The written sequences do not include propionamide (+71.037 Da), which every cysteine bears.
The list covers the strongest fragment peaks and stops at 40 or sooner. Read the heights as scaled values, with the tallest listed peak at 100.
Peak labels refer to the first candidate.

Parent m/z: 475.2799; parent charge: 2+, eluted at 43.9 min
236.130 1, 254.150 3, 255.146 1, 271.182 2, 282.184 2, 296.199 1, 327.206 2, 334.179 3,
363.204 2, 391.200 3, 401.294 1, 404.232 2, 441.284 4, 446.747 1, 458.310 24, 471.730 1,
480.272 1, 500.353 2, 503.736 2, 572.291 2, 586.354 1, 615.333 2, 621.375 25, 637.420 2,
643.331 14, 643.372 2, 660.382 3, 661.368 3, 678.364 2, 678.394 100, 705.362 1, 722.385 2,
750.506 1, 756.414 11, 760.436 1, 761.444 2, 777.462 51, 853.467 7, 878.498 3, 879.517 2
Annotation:
- 401.294: y3
- 458.310: y4
- 621.375: y5
- 678.394: y6
- 777.462: y7
- 878.498: y8
- 271.182: y2-NH3
- 441.284: y4-NH3
- 661.368: y6-NH3
- 760.436: y7-NH3
- 254.150: b3-H2O
- 334.179: internal YGI
- 391.200: internal GYGI
Possible identities:
1) ATVGYGILR (confidence 99%)
Modifications: none | Theoretical neutral mass: 948.5393 Da | Precursor error: +6.3 ppm | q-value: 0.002 | Organism: Homo sapiens | Termini: one end was not made by the enzyme

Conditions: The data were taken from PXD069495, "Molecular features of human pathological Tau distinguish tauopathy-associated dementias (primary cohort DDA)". Species sampled: Homo sapiens. Sample conditions: material: cerebral cortex; clinical group: chronic traumatic encephalopathy; extract: sarkosyl-insoluble fraction. Protease: trypsin. The experiment used timsTOF Pro as its mass spectrometer.